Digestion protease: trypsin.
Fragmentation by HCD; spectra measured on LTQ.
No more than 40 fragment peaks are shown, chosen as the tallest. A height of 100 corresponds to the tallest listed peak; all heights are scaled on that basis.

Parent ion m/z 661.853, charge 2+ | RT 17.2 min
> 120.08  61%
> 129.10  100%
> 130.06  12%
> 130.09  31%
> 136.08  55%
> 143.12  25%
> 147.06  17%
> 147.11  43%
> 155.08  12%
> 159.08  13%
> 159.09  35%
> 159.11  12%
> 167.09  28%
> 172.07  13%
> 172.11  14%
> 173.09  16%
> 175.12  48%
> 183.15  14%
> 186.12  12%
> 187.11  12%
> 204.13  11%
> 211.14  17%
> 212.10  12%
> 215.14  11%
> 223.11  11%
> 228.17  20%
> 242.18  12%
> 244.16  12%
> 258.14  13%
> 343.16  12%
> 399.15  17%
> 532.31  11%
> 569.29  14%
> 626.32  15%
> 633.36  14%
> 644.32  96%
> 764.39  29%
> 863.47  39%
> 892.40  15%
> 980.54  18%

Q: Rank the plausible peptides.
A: ATTSVVMTGNLTK
Confidence: high

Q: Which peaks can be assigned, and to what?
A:
y1	147.11
y5	532.31
y6	633.36
y7	764.39
y8	863.47
y12++	626.32
b2	173.09
y1-H2O	129.10
y1-NH3	130.09
b2-H2O	155.08
b4-H2O	343.16

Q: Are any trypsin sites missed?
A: There are none.

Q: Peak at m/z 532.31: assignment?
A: Peak at m/z 532.31, assigned y5: the last 5 residues (GNLTK), charge 1+.

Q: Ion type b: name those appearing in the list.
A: b2.

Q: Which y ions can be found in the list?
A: y1, y5, y6, y7, y8 and y12.